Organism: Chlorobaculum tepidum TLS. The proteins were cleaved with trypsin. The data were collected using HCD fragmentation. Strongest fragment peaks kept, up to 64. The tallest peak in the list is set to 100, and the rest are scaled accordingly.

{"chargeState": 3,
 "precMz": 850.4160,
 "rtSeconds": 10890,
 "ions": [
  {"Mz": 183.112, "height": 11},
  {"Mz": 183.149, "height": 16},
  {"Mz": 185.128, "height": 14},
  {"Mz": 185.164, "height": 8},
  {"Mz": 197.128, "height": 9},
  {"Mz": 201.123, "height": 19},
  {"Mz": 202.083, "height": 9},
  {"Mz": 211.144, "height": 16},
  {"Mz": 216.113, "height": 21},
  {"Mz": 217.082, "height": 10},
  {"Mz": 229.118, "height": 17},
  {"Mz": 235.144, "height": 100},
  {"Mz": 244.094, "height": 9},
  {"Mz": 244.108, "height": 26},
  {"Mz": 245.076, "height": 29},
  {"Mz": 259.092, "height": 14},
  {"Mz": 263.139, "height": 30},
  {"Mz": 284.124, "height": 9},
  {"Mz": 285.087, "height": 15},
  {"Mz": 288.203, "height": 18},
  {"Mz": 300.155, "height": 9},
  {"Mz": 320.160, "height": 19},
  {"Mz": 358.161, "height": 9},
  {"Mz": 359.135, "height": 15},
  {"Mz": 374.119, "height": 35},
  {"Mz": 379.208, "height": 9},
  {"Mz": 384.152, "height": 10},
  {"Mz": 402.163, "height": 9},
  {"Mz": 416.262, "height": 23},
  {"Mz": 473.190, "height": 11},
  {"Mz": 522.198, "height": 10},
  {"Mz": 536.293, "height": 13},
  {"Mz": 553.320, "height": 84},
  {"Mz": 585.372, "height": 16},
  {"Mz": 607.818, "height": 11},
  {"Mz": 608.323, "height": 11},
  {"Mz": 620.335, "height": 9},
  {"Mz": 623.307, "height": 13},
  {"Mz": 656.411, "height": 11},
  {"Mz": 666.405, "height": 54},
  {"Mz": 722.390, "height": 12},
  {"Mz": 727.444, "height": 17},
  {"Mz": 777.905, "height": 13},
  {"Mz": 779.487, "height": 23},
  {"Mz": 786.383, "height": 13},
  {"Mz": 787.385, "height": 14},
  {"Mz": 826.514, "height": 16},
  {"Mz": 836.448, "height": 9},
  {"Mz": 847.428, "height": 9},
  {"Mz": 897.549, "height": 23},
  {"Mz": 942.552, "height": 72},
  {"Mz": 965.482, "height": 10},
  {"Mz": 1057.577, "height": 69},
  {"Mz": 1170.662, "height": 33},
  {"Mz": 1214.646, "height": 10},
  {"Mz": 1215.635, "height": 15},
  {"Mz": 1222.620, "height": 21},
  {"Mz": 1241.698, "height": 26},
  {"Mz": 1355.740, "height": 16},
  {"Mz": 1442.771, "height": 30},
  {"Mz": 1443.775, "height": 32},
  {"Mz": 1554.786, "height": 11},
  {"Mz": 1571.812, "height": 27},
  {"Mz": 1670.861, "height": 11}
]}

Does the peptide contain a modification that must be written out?
No, nothing to report.

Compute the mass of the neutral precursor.
The calculation (m/z − 1.00728) × 3 returns 2548.226 Da.

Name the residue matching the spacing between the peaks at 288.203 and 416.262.
The observed gap, 128.059, agrees with the residue mass of glutamine (Q), 128.059.

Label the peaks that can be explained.
y2 +LR = 288.203 | y3 +Q = 416.262 | y4 +H = 553.320 | y5 +I = 666.405 | y6 +L = 779.487 | y7 +Y = 942.552 | y8 +D = 1057.577 | y9 +I = 1170.662 | y10 +A = 1241.698 | y11 +N = 1355.740 | y12 +S = 1442.771 | y13 +E = 1571.812 | b2 +VY = 263.139 | b3 +G = 320.160 | y4-NH3 = 536.293 | y13-NH3 = 1554.786 | y13-NH3++ = 777.905 | a2 = 235.144 | internal EV-CO = 201.123 | internal SN = 202.083 | internal GW-CO = 216.113 | internal ES = 217.082 | internal EV = 229.118 | internal GW = 244.108 | internal DE = 245.076 | internal EE = 259.092 | internal AID = 300.155 | internal EEV = 358.161 | internal GWD = 359.135 | internal DEE = 374.119 | internal IHQ = 379.208 | internal ESNA = 402.163 | internal DEEV = 473.190 | internal YGWD = 522.198 | y12 M+1 = 1443.775

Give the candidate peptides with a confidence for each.
VYGWDEEVESNAIDYLIHQLR
P(correct): 99%
Looks chimeric with: LALVAPTGFEYYQSIAVAAPSLLR/3 at m/z 850.80, with b2 = 185.128 | y5 = 585.372 | y6 = 656.411 | y7 = 727.444 | y8 = 826.514 | y9 = 897.549